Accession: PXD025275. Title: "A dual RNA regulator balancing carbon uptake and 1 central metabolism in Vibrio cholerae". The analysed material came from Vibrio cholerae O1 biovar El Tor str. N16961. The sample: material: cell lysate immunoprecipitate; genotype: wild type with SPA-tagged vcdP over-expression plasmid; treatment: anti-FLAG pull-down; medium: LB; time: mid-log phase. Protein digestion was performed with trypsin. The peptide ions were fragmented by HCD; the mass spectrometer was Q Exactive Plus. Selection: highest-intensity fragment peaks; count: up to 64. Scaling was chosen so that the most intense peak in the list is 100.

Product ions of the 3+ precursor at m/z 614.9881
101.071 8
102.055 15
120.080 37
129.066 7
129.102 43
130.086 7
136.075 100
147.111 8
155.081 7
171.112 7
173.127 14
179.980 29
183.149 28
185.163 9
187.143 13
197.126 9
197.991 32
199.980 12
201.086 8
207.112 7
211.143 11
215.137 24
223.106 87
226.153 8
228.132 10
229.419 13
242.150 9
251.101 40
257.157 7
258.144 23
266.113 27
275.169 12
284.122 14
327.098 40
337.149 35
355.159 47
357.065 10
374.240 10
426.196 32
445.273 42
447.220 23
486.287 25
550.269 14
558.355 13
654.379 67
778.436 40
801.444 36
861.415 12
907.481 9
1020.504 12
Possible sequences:
1. SYLTIEGTAEYGLAVQK - 99%
PTMs: none | Calculated mass: 1841.9411 Da | Mass error: +0.7 ppm | Residues whose order the peaks leave open: S1-Y2, L3-A9, Y11-G12
Peak identities:
101.071 8 immonium Q
102.055 15 immonium E
120.080 37 unknown
129.066 7 unknown
129.102 43 y1-H2O
130.086 7 y1-NH3
136.075 100 immonium Y
147.111 8 y1
155.081 7 unknown
171.112 7 unknown
173.127 14 unknown
179.980 29 unknown
183.149 28 unknown
185.163 9 unknown
187.143 13 unknown
197.126 9 unknown
197.991 32 unknown
199.980 12 unknown
201.086 8 unknown
207.112 7 unknown
211.143 11 unknown
215.137 24 unknown
223.106 87 a2
226.153 8 unknown
228.132 10 unknown
229.419 13 unknown
242.150 9 internal-GLA
251.101 40 b2
257.157 7 y2-H2O
258.144 23 y2-NH3
266.113 27 unknown
275.169 12 y2
284.122 14 unknown
327.098 40 unknown
337.149 35 unknown
355.159 47 unknown
357.065 10 unknown
374.240 10 y3
426.196 32 unknown
445.273 42 y4
447.220 23 b4-H2O
486.287 25 unknown
550.269 14 unknown
558.355 13 y5
654.379 67 unknown
778.436 40 y7
801.444 36 unknown
861.415 12 unknown
907.481 9 y8
1020.504 12 unknown